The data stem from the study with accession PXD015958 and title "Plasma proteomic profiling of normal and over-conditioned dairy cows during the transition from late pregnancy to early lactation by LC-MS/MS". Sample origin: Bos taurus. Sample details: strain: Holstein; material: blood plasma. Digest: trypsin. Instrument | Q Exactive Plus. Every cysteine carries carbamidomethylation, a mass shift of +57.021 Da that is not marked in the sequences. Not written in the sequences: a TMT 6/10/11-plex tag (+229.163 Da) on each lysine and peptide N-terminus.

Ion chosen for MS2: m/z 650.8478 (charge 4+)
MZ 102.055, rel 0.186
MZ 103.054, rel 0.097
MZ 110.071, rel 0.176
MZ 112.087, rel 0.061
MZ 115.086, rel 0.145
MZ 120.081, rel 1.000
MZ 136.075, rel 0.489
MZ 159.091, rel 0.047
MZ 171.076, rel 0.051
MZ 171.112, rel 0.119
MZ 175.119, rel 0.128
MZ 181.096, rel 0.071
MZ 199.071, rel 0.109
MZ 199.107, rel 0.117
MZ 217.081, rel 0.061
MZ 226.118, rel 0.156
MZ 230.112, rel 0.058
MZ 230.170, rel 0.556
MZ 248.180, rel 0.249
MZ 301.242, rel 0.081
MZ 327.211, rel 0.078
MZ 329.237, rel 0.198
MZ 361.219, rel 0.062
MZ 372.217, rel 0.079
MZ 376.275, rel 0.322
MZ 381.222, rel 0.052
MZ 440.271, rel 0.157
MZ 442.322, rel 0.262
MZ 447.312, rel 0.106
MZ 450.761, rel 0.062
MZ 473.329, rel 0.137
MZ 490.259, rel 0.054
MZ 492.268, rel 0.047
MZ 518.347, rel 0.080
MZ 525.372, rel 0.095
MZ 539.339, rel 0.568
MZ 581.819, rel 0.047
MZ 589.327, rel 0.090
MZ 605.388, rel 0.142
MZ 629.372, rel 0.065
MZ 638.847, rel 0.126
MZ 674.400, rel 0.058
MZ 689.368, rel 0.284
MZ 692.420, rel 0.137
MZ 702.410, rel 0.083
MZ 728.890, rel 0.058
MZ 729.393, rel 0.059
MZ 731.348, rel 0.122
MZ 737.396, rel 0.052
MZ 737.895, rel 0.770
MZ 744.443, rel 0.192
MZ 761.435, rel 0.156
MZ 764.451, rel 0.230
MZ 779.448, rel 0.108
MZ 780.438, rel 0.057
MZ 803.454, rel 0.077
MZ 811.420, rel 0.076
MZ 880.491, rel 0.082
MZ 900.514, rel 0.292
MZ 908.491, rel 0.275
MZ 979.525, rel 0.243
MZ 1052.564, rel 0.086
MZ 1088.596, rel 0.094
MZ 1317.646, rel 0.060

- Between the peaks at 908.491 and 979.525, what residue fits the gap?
  For a gap of 71.034, the match is alanine (A), with residue mass 71.037.

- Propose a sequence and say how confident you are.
  1) VLYSSEAFPTNFRDPEAAK | near certain, 99%

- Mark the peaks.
  imm E 102.055
imm R-NH3 112.087
imm F 120.081
imm Y 136.075
int(PT-CO) 171.112
int(PT-H2O) 181.096
int(SE-H2O) 199.071
int(PT) 199.107
int(SE) 217.081
tag ion 230.170
a1 301.242
b1 329.237
y1 376.275
b2 442.322
y2 447.312
y11+++ 492.268
y3 518.347
y8++ 581.819
b3 605.388
y4-H2O 629.372
y9++ 638.847
b4-H2O 674.400
y10++ 689.368
b4 692.420
y11-H2O++ 728.890
y11-H2O++ isotope 729.393
int(PTNFRD) 731.348
y11++ 737.895
y5 744.443
b5-H2O 761.435
b5 779.448
y12++ 811.420
a6 880.491
b6 908.491
b7 979.525

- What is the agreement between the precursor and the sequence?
  The theoretical m/z is 650.8495, which gives an error of -2.6 ppm.